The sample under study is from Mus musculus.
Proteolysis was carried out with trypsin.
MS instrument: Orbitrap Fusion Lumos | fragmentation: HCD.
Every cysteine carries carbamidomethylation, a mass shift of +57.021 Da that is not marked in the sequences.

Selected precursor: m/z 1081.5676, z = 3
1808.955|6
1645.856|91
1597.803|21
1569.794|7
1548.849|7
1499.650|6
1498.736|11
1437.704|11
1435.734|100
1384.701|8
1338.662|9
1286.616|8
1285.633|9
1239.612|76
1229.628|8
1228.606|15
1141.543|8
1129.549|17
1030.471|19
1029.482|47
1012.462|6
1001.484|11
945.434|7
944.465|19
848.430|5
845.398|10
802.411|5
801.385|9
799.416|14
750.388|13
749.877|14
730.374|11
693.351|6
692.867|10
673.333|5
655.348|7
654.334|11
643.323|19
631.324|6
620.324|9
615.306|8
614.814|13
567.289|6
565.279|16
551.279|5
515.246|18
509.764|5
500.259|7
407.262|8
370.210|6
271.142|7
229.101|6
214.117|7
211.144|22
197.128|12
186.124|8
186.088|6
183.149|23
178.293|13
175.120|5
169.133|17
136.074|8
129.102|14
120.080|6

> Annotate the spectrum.
F immonium at 120.08; Y immonium at 136.07; int(VP-28) at 169.13; y1 at 175.12; int(PI-28) at 183.15; int(GQ) at 186.09; int(VN-28) at 186.12; int(VP) at 197.13; int(PI) at 211.14; int(VN) at 214.12; int(PM) at 229.10; int(GVN) at 271.14; int(VGVN) at 370.21; int(VPIP) at 407.26; b4 at 500.26; y9(2+) at 515.25; b10(2+) at 565.28; y5 at 567.29; b11(2+) at 614.81; y11(2+) at 620.32; b12(2+) at 643.32; int(PLPMFS) at 673.33; b13(2+) at 692.87; b6 at 730.37; b14(2+) at 749.88; b15(2+) at 799.42; y7 at 801.39; b7 at 845.40; b8 at 944.47; b9 at 1001.48; y9-17 at 1012.46; y9 at 1029.48; b10 at 1129.55; b11 at 1228.61; y11 at 1239.61; b12 at 1285.63; y12 at 1338.66; b13 at 1384.70; y13 at 1435.73; b14 at 1498.74; y14 at 1548.85; b15 at 1597.80; y15 at 1645.86

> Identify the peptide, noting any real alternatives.
KYAHMVDVGQVGVNVPIPVPLPMFSFTGSR
Probability correct: 99%
Also possible: none

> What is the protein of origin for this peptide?
Methylmalonate-semialdehyde/malonate-semialdehyde dehydrogenase [acylating], mitochondrial (Aldh6a1, Q9EQ20), residues 459 to 488.

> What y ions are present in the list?
y1, y5, y7, y9, y11, y12, y13, y14 and y15.

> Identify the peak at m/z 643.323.
m/z: 643.323 | Ion: b12(2+) | Description: the first 12 residues (KYAHMVDVGQVG), charge 2+